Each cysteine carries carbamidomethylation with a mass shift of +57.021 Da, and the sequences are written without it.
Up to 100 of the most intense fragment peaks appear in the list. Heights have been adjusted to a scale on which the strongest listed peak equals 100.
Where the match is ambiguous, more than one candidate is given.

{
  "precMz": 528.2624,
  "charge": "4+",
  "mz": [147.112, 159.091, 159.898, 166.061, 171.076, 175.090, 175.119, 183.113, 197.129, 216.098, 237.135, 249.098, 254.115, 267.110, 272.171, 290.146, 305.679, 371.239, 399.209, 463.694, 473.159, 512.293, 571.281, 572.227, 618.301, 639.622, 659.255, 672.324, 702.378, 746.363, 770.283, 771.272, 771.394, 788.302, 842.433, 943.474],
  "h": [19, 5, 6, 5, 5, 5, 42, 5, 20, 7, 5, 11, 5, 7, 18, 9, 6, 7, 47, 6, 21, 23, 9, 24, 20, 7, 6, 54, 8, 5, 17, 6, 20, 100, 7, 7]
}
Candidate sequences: {"HKVCIAQDSQTAVCISHR": 0.90}
Molecular formula: C86H144N30O28S2 | Calculated monoisotopic mass: 2109.0208 Da | Precursor mass error: -0.1 ppm | Intensity explained: 37% | Bond coverage: 8 of 17 | Protein: Testican-3 (SPOCK3, Q9BQ16) | Order taken from the database: H1-A6, Q7-Q10, S16-H17
Peak labels:
- y1 +R, 175.119
- y3 +SH, 399.209
- y4 +I, 512.293
- y5 +C, 672.324
- y6 +V, 771.394
- y7 +A, 842.433
- y8 +T, 943.474
- b6+++, 237.135
- b15+++, 571.281

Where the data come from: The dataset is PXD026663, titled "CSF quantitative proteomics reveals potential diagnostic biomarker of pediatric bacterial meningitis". The sample is from Homo sapiens. Protease used: trypsin. The instrument in this experiment was Q Exactive. These are deconvoluted peaks, so an ion of higher charge, the precursor included, can appear at its 1+ m/z.